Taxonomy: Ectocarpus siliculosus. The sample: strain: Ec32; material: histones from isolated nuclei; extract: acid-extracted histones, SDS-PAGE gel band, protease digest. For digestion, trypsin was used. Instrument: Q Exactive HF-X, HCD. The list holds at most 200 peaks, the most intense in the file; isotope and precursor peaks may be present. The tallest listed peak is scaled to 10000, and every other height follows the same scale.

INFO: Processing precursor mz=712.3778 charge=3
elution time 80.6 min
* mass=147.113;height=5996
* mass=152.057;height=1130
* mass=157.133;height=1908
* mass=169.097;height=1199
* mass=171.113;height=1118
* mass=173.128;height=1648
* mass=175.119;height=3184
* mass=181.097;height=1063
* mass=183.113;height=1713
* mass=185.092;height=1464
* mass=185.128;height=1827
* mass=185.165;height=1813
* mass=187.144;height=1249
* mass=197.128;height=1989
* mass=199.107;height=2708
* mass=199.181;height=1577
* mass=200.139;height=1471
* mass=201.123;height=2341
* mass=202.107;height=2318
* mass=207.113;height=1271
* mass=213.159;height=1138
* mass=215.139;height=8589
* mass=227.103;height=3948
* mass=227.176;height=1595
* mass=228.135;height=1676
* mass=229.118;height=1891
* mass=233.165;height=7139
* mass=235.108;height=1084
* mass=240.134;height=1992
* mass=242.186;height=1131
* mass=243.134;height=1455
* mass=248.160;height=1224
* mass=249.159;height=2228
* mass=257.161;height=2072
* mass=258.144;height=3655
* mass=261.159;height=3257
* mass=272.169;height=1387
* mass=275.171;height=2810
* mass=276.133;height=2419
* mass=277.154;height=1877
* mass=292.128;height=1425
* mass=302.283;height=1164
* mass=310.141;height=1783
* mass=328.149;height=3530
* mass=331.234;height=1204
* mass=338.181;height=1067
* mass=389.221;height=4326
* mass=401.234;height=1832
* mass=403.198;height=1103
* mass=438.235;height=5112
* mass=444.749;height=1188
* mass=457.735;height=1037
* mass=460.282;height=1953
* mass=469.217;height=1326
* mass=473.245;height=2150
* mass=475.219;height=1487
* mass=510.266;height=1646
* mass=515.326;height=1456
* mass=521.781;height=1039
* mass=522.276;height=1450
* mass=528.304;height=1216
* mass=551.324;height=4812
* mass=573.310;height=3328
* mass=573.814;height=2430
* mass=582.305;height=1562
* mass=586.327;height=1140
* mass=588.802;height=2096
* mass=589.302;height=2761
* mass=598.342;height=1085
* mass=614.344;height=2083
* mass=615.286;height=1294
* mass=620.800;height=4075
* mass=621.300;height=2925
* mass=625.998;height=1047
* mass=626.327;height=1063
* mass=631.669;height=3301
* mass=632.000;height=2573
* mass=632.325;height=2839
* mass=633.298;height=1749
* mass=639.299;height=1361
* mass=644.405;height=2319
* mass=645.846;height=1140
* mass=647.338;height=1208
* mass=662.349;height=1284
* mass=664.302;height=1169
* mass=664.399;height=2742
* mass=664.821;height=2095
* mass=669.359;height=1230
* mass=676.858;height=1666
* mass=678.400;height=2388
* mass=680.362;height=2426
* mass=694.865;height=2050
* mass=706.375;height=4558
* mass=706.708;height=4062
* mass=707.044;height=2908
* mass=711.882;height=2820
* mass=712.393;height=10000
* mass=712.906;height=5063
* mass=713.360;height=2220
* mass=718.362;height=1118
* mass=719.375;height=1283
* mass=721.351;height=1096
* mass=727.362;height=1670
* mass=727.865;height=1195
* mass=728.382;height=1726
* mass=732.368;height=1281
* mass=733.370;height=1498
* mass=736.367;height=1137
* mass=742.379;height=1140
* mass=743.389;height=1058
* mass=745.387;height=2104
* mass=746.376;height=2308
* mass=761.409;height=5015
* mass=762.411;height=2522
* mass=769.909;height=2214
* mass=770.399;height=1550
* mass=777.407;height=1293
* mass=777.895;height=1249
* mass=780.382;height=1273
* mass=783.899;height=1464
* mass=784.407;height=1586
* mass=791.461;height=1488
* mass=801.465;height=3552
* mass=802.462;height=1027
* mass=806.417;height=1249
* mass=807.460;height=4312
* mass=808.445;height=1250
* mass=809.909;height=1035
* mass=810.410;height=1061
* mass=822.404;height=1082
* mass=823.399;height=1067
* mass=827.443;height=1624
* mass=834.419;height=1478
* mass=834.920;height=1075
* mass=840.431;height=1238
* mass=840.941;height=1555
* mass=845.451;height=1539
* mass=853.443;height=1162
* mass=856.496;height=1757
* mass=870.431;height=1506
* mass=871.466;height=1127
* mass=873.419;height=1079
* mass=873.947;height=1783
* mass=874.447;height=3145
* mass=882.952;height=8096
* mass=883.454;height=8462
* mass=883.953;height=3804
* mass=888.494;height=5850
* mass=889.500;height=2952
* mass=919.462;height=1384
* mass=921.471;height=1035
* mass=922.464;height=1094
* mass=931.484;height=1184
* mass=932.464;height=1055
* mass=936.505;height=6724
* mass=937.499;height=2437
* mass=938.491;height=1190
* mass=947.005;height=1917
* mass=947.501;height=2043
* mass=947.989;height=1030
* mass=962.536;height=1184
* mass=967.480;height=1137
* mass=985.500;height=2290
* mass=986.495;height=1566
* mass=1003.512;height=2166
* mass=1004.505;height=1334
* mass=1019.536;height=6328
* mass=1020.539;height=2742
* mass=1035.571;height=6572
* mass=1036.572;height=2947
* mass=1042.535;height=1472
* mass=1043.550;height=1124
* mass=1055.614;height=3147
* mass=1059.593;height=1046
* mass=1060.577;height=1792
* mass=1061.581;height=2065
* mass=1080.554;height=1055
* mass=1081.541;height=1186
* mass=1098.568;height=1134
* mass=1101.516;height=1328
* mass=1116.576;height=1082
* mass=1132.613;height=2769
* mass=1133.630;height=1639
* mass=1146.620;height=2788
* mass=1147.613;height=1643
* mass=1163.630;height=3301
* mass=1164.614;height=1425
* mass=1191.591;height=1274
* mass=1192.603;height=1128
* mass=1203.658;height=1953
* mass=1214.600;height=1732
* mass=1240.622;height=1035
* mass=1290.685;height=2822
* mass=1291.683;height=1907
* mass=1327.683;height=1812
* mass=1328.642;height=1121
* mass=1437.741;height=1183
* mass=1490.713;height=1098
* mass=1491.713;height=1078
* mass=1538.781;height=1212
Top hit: EIKPETFSALMSHILYQK (prob. 0.99)
Elemental formula: C98H155N23O28S
Error: -0.8 ppm
Matched intensity: 38%
Neutral mass: 2134.112 Da
Matched peaks:
215.139,a2
883.454,y15^2+ iso1
882.952,y15^2+
1019.536,y8
147.113,y1
888.494,y7
438.235,y3
551.324,y4
706.375,precursor-18^3+
706.708,precursor-18^3+ iso1
883.953,y15^2+ iso2
258.144,y2-17
801.465,y6
328.149,internal-PET
631.669,y16^3+
874.447,y15-17^2+
889.500,y7 iso1
707.044,precursor-18^3+ iso2
1290.685,y11
275.171,y2
1132.613,y9
664.399,y5
1020.539,y8 iso1
632.000,y16^3+ iso1
680.362,b6-18
985.500,b9-18
769.909,y13^2+
1003.512,b9
257.161,y2-18
947.501,y16^2+ iso1
1203.658,y10
947.005,y16^2+
1291.683,y11 iso1
401.234,y6^2+
310.141,internal-PET-18
873.947,y15-18^2+
727.362,b13-18^2+
510.266,y8^2+
784.407,b14-17^2+
986.495,b9-18 iso1
840.941,b15-17^2+
845.451,b7
475.219,internal-PETF
834.419,y14^2+
783.899,b14-18^2+
243.134,b2
719.375,y12^2+
727.865,b13-18^2+ iso1
444.749,y7^2+
1437.741,y12
645.846,y11^2+
736.367,b13^2+
1098.568,b10-18
871.466,y7-17
403.198,internal-SALM
922.464,b16-17^2+
834.920,y14^2+ iso1
338.181,internal-SHI
932.464,b8
457.735,b8-18^2+
802.462,y6 iso1